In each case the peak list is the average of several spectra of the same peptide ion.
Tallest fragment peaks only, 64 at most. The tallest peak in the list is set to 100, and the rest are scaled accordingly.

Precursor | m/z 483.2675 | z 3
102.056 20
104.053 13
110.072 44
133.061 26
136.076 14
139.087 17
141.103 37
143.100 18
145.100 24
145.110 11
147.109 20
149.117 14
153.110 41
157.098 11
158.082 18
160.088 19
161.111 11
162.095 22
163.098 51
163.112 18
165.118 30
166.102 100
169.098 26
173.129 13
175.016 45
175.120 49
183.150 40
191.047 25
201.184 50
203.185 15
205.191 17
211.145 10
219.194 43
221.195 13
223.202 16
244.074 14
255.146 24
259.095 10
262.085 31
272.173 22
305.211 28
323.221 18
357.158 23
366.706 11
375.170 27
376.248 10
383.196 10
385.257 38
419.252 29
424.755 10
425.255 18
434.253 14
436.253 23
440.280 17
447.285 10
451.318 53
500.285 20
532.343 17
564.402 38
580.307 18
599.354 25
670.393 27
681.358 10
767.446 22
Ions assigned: y1 (175.120); y2 (272.173); y3 (385.257); y4 (500.285); y5 (599.354); y6 (670.393); y7 (767.446); b1 (436.253); b3 (580.307); b4 (681.358); y2-NH3 (255.146); imm M (104.053); cleaved tag (305.211)
Potential peptides:
1. [iTRAQ8plex]-MSGTPAVDIPR [confident, 99%]
Chemical formula: C55[13C]7H106N17[15N]O19S; Monoisotopic mass: 1446.7808 Da; Explained intensity: 21%; Protein: Ribosomal RNA large subunit methyltransferase E (rlmE, P0C0R7); Position in protein: 129-139; Taxon: Escherichia coli; Order taken from the database: S2-G3

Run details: The sample originates from Escherichia coli. Which fragmentation method? HCD.